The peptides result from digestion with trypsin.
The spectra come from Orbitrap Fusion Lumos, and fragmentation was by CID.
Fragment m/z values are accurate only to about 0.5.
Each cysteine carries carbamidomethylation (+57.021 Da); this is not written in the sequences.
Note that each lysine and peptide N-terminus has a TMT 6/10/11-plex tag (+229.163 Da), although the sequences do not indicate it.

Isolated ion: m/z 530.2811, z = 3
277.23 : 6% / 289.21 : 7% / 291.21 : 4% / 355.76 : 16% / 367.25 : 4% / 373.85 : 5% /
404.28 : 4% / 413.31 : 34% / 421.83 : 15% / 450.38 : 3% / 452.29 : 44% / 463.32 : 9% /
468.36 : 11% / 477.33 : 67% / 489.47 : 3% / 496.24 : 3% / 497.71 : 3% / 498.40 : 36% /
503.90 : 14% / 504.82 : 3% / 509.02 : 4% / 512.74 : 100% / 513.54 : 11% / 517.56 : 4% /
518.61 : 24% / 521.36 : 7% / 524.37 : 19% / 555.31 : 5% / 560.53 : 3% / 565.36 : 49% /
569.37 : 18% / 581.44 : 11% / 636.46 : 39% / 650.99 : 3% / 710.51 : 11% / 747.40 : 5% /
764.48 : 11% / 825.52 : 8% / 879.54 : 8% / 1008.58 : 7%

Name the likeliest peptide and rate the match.
HTLEDQALYNR
Match confidence: 99%

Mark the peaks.
289.21 = y2, 291.21 = b3^2, 355.76 = b4^2, 367.25 = b1, 404.28 = b5-18^2, 413.31 = b5^2, 450.38 = b2-18, 452.29 = y3, 468.36 = b2, 477.33 = b6^2, 503.90 = b7-18^2, 512.74 = b7^2, 524.37 = parent-18^3, 560.53 = b8-18^2, 565.36 = y4, 569.37 = b8^2, 581.44 = b3, 636.46 = y5, 650.99 = b9^2, 710.51 = b4, 764.48 = y6, 825.52 = b5, 879.54 = y7, 1008.58 = y8

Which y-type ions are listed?
y2, y3, y4, y5, y6, y7 and y8.

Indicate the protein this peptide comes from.
Adenosine deaminase (ADA, P00813), residues 241 to 251.